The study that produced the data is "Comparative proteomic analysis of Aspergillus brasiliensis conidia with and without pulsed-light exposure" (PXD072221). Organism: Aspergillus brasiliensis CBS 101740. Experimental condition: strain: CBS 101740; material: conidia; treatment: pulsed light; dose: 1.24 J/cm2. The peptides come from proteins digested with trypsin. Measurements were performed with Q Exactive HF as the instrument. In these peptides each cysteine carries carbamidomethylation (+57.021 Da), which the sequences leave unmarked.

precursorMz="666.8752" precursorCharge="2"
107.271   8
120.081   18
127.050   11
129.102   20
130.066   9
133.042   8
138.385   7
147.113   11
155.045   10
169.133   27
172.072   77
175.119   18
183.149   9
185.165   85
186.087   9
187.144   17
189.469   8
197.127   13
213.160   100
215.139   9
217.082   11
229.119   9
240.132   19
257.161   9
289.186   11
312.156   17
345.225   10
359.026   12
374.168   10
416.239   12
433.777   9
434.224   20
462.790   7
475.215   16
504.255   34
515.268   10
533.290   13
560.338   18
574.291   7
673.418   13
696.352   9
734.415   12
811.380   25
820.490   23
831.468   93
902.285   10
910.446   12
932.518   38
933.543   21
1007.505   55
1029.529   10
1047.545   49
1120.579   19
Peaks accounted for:
m/z 129.102: y_1-H2O
m/z 147.113: y_1
m/z 185.165: a_2
m/z 213.160: b_2
m/z 312.156: internal PVD
m/z 434.224: y_4
m/z 475.215: internal PVDY
m/z 504.255: y_9²⁺
m/z 533.290: y_5
m/z 696.352: y_6
m/z 811.380: y_7
m/z 910.446: y_8
m/z 1007.505: y_9
m/z 1120.579: y_10
Shortlist: {"IVLPVDYVTADK": 0.99}
Molecular formula: C62H101N13O19
Share of listed intensity explained: 39%
Bonds covered: 8 of 11
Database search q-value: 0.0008
Species: Aspergillus brasiliensis
Order taken from the database: I1-V2, T9-D11
Looks chimeric with: GNIDTPFELAVR (2+, m/z 666.35): b_2 172.072, y_1 175.119, y_3 345.225, y_6 734.415, y_7 831.468, y_8 932.518, y_9 1047.545